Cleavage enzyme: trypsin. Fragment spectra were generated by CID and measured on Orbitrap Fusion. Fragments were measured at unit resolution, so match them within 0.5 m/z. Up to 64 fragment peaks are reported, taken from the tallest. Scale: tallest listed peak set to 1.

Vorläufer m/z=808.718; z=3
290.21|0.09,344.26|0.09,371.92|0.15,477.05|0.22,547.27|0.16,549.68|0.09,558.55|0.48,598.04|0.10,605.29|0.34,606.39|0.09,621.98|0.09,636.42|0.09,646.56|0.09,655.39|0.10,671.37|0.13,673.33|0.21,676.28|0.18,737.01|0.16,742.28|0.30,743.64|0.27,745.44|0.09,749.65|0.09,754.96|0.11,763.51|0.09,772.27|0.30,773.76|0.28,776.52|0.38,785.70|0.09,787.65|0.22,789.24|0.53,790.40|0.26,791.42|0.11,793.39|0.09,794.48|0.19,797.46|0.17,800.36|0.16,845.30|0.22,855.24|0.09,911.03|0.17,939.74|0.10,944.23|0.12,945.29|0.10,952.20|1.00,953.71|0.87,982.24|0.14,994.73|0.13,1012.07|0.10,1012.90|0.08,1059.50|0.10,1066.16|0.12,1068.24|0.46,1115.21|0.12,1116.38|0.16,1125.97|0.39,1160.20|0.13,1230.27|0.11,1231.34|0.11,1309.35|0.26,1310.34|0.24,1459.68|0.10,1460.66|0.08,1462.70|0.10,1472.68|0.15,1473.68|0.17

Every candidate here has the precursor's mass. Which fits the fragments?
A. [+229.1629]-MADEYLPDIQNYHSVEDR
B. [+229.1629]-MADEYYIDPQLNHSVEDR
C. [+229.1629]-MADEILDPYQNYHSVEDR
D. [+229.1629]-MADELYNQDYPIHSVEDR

D.

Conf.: 0.99
Interpreted peaks:
ion	m/z
y2	290.21
y5	605.29
y6	742.28
y7	855.24
y9(2+)	558.55
y10	1230.27
y15(2+)	939.74
b3	547.27
b4	676.28
b5	789.24
b9	1309.35
b9(2+)	655.39
b11(2+)	785.70
b14(2+)	953.71
b16(2+)	1068.24
b17(2+)	1125.97
b11-H2O(2+)	776.52
b17-H2O(2+)	1116.38
y12(2+) or b10(2+)	737.01
y8 or b6	952.20
y12 or b10	1472.68
y5 iso1	606.39
b5 iso1	790.40
b9 iso1	1310.34